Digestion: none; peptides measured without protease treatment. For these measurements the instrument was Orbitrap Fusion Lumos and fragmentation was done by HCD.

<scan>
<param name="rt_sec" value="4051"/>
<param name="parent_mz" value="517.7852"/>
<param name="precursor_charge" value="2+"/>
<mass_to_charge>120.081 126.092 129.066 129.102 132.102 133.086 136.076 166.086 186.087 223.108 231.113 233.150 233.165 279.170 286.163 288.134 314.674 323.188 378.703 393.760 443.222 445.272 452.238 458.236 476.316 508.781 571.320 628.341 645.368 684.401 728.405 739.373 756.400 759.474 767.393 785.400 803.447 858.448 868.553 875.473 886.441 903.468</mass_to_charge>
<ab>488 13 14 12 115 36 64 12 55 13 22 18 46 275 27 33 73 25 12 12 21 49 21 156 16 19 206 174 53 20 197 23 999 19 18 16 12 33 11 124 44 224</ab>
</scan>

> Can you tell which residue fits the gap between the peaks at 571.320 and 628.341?
With a residue mass of 57.021, glycine (G) matches the gap of 57.021.

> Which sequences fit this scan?
RVSDLGQFI
Estimated confidence: very strong

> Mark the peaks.
m/z 120.08: immonium F
m/z 132.10: y(1)
m/z 186.09: internal GQ
m/z 279.17: y(2)
m/z 286.16: b(5)²⁺
m/z 314.67: b(6)²⁺
m/z 378.70: b(7)²⁺
m/z 452.24: b(8)²⁺
m/z 458.24: b(4)
m/z 508.78: precursor-H2O²⁺
m/z 571.32: b(5)
m/z 628.34: b(6)
m/z 728.41: a(7)
m/z 739.37: b(7)-NH3
m/z 756.40: b(7)
m/z 875.47: a(8)
m/z 886.44: b(8)-NH3
m/z 903.47: b(8)

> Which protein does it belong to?
A-kinase anchor protein 10, mitochondrial (AKAP10, O43572), residues 590 to 598.

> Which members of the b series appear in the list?
b4, b5, b6, b7 and b8.

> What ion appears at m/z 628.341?
The peak at m/z 628.341 belongs to b(6), i.e. the first 6 residues (RVSDLG), charge 1+.